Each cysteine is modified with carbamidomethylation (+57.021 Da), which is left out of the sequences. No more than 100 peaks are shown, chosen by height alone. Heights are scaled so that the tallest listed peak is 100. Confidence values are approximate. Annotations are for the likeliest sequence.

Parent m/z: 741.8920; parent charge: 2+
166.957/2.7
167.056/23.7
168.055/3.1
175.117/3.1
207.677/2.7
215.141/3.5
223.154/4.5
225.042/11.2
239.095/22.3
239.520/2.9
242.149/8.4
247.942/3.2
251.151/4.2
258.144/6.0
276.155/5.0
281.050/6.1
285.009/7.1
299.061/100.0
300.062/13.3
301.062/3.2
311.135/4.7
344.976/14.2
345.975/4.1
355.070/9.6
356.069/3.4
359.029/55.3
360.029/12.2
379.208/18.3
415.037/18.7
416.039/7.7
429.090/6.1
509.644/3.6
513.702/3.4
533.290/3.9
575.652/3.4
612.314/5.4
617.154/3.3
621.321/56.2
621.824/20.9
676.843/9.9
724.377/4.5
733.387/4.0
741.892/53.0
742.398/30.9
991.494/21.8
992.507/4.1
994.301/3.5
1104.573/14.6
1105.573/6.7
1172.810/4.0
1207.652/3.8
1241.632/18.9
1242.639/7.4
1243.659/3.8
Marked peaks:
y2 +EK	276.155
y4 +KE	533.290
y8	991.494
y9 +I	1104.573
y10 +H	1241.632
y10++	621.321
b2 +IQ	242.149
b3 +H	379.208
y2-H2O	258.144
y10-H2O++	612.314
y11-NH3++	676.843
p-NH3++	733.387
p++	741.892
y10++ isotope	621.824
p++ isotope	742.398
y9 isotope	1105.573
y10 isotope	1242.639
Proposed peptide: IQHIDELTKEEK (90%)
Monoisotopic mass: 1481.7726 Da
Matched intensity: 43%
From protein: Bacterio-opsin activator (aq_2056, O67839)
Species: Aquifex aeolicus
Order not shown by the fragments: I1-Q2, D5-T8, K9-E10, E11-K12

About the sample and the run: Derived from Aquifex aeolicus. The sample: strain: VF5; material: cells; medium: SME mineral medium with thiosulfate under H2/CO2; time: late exponential phase; extract: total protein extract (5% SDS), S-Trap digestion. Protein digestion was performed with trypsin. How were the spectra acquired? On Q Exactive, using HCD.